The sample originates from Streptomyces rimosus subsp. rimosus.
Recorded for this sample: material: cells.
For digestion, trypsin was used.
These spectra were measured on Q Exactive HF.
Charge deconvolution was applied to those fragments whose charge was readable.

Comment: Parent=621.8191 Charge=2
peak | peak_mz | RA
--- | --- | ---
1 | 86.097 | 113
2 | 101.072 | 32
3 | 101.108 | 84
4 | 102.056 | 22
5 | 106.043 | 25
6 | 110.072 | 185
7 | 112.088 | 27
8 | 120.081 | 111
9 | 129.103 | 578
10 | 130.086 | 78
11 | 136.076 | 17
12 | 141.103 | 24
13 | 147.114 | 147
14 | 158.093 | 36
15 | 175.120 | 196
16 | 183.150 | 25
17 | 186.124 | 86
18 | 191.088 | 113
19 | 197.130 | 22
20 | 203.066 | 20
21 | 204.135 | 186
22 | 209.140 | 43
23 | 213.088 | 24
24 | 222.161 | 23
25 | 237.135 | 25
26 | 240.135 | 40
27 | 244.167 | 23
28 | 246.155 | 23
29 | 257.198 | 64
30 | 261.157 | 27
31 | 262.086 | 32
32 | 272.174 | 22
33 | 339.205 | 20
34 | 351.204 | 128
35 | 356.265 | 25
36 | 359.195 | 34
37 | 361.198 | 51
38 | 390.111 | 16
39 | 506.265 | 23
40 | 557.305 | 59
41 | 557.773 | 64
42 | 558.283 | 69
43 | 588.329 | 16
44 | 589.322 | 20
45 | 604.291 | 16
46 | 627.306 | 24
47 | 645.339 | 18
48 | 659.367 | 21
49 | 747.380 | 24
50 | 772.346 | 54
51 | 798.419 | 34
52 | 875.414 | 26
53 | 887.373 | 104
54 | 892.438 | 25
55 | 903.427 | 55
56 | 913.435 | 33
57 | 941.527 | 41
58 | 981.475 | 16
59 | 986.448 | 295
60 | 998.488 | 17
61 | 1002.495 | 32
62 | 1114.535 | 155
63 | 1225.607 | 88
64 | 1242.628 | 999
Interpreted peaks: a1+ = 101.108, imm(F) = 120.081, y1-H2O+ = 129.103, y1-NH3+ = 130.086, y1+ = 147.114, y2-H2O+ = 186.124, y2+ = 204.135, b2+ = 257.198, y3+ = 351.204, b3+ = 356.265, internal DNC[Carbamidomethyl] = 390.111, y9++ = 557.773, y6+ = 772.346, b7-NH3+ = 875.414, y7+ = 887.373, b7+ = 892.438, y8+ = 986.448, y9+ = 1114.535, precursor+ = 1242.628
Suggested sequence: KKVDNC[Carbamidomethyl]FFGK, probability 0.99
Mods: carbamidomethylation on C6
Chemical formula: C56H87N15O15S
Error: +0.8 ppm
Intensity explained: 64%
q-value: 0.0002
Protein match: General stress protein 16U (yceD12, A0ABY3Z8U2)
Protein positions: 288-297
Protein's organism: Streptomyces rimosus
Observed mass: 1241.624 Da